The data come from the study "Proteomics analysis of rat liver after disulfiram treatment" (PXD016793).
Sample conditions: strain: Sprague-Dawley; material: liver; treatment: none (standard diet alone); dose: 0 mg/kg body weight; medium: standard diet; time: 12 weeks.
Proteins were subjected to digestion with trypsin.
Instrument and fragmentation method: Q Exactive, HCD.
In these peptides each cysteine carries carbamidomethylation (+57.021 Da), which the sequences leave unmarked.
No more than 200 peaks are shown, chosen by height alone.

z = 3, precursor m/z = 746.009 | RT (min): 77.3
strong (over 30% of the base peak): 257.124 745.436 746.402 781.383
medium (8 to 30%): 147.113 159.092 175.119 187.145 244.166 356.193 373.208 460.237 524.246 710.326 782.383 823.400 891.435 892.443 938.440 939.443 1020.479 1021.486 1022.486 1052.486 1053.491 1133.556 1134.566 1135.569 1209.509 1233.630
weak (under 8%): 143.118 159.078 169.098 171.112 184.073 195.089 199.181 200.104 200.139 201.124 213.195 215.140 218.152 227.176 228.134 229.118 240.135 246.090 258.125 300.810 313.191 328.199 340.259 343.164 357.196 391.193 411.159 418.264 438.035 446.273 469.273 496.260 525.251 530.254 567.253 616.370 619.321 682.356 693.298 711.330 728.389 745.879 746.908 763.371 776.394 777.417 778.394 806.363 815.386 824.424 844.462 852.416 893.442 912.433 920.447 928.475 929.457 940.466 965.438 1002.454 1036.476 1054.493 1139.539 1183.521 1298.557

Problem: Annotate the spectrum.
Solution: 147.113 = y1; 373.208 = y3; 460.237 = y4; 781.383 = y7; 391.193 = y7^2+; 852.416 = y8; 939.443 = y9; 1053.491 = y10; 1298.557 = y12; 1021.486 = y18^2+; 195.089 = b2; 411.159 = b4; 524.246 = b5; 710.326 = b6; 823.400 = b7; 938.440 = b8; 1052.486 = b9; 1183.521 = b10; 763.371 = y7-H2O; 1036.476 = y10-NH3; 343.164 = internal IDN; 159.092 = imm W; 525.251 = b5 isotope; 711.330 = b6 isotope; 782.383 = y7 isotope; 1054.493 = y10 isotope

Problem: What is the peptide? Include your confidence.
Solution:
* HGTDLWIDNMNSAPSHSPEK (confidence 99%)